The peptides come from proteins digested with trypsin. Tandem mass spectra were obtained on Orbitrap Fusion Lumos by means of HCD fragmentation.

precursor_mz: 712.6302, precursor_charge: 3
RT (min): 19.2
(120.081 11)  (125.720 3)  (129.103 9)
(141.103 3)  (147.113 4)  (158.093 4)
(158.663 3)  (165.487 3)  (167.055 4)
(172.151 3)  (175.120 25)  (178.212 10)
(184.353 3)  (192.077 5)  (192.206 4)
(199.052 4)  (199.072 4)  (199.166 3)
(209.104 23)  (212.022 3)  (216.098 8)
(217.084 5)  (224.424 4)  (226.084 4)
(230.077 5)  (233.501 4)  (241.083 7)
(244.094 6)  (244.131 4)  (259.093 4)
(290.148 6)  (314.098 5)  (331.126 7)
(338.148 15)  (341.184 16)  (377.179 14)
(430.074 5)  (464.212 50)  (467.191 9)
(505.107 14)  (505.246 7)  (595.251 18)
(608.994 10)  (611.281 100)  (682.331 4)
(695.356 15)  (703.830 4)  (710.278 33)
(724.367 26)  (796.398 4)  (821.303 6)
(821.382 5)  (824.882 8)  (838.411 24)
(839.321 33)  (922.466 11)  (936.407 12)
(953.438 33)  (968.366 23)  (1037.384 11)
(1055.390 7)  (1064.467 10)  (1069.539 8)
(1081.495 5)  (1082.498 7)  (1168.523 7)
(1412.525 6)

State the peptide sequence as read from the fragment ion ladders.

The precursor has m/z 712.6302 and charge 3+, which gives a neutral mass of 2134.869 Da.

From a start of water plus a proton (19.018), the y ions read from the C-terminal end:
y1 175.120: +156.102 = R
y2 290.148: +115.028 = D
y3 377.179: +87.031 = S
y4 464.212: +87.033 = S
y5 611.281: +147.069 = F
y6 724.367: +113.086 = L/I
y7 838.411: +114.044 = N
y8 953.438: +115.027 = D
y9 1081.495: +128.057 = Q
y10 1168.523: +87.028 = S
Last y ion to MH+: 967.35 = a gap (residues unknown)

b series, N-terminal end first, starting from the mass of a proton (1.007):
b2 209.104: +208.097 = possibly A + H
b3 338.148: +129.044 = E
b4 467.191: +129.043 = E
b5 595.251: +128.060 = Q
b6 710.278: +115.027 = D
b7 839.321: +129.043 = E
b8 968.366: +129.045 = E
b9 1055.390: +87.024 = S
b? 1412.525: +357.135 = a gap (residues unknown)

What the steps support is [208.097 Da]EEQDEESQDNLFSSDR; they leave the rest open. Any L could be I.

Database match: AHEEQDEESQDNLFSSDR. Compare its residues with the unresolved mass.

AH weighs 208.096, for the gap of 208.097.
The whole peptide comes to 2134.868 Da, against 2134.869 measured.

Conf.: 99%
Fragment matches: y1 175.120, y2 290.148, y3 377.179, y4 464.212, y5 611.281, y6 724.367, y7 838.411, y8 953.438, y9 1081.495, y10 1168.523, b2 209.104, b3 338.148, b4 467.191, b5 595.251, b6 710.278, b7 839.321, b8 968.366, b9 1055.390, b12 1412.525, y1-NH3 158.093, y7-NH3 821.382, y8-NH3 936.407, y9-NH3 1064.467, b7-H2O 821.303, b9-H2O 1037.384, internal-ES-H2O 199.072, internal-SQ 216.098, internal-ES 217.084, internal-DN 230.077, internal-EE-H2O 241.083, internal-QD 244.094, internal-EE 259.093, internal-SQD 331.126, imm F 120.081